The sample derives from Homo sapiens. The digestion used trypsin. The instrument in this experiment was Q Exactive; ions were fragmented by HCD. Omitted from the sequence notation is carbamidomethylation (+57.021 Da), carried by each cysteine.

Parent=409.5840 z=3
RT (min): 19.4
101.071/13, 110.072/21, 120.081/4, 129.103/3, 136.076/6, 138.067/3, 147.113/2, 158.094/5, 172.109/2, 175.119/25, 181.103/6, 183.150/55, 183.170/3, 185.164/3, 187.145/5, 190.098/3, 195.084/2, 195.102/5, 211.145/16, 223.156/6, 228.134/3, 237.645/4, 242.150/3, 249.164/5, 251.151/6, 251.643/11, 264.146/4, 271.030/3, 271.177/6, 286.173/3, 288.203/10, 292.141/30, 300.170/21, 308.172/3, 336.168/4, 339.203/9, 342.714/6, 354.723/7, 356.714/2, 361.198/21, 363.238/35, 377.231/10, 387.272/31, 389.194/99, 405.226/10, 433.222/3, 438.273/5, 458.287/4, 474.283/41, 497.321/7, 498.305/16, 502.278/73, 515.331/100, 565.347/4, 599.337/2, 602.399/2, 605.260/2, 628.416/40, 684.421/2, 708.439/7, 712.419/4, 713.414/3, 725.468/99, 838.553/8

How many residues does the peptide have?
Its length is 11 residues.

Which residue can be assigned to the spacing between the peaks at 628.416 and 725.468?
The spacing comes out at 97.052. That corresponds to proline (P), residue mass 97.053.

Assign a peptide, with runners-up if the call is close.
1. PPGHIPIQVIR, secure, 99%

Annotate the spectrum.
Imm-Q 101.071, Imm-H 110.072, y1-NH3 158.094, y1 175.119, int. IP-CO 183.150, b4^2+ 195.102, int. IP 211.145, int. HI-CO 223.156, int. QV 228.134, int. IQ 242.150, int. HI 251.151, b5^2+ 251.643, y2-NH3 271.177, y2 288.203, int. PGH 292.141, b6^2+ 300.170, int. GHI 308.172, int. PIQ 339.203, y6-NH3^2+ 354.723, b7^2+ 356.714, a4 361.198, y6^2+ 363.238, y10^3+ 377.231, y3 387.272, b4 389.194, int. PGHI 405.226, int. PIQV 438.273, a5 474.283, y4-H2O 497.321, y4-NH3 498.305, b5 502.278, y4 515.331, y10^2+ 565.347, b6 599.337, y5 628.416, a7 684.421, y6-NH3 708.439, b7 712.419, y6 725.468, y7 838.553